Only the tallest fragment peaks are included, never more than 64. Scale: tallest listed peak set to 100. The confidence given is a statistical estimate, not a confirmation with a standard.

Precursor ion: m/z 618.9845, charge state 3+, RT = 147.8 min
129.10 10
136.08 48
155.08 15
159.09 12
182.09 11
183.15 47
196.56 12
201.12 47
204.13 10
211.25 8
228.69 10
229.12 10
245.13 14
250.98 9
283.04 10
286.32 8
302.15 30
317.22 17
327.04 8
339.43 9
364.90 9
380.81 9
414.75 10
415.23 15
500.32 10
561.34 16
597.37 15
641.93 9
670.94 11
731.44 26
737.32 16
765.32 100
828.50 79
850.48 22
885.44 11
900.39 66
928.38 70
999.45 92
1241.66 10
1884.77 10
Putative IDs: {"DIQAWEYVPLGPFLGK plus a sodium ion in place of a proton (+21.982 Da), site not determined": "highly likely"}
Protein: Fumarylacetoacetase (FAH, A0A671THW5)
Organism: Sparus aurata
What each peak is:
- y1-18, 129.10
- immonium Y, 136.08
- int(GP), 155.08
- immonium W, 159.09
- a2, 201.12
- y2, 204.13
- b2, 229.12
- int(PF), 245.13
- int(GPF), 302.15
- y3, 317.22
- y8^2, 414.75
- int(LGPF), 415.23
- y5, 561.34
- y7, 731.44
- a6, 737.32
- b6, 765.32
- y8, 828.50
- a7, 900.39
- b7, 928.38
- y11, 1241.66

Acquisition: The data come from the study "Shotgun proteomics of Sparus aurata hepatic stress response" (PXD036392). The sample is from Sparus aurata. Recorded for this sample: material: liver; trial: overcrowding; time: 54 days. Digestion protease: trypsin. Spectrometer: Q Exactive.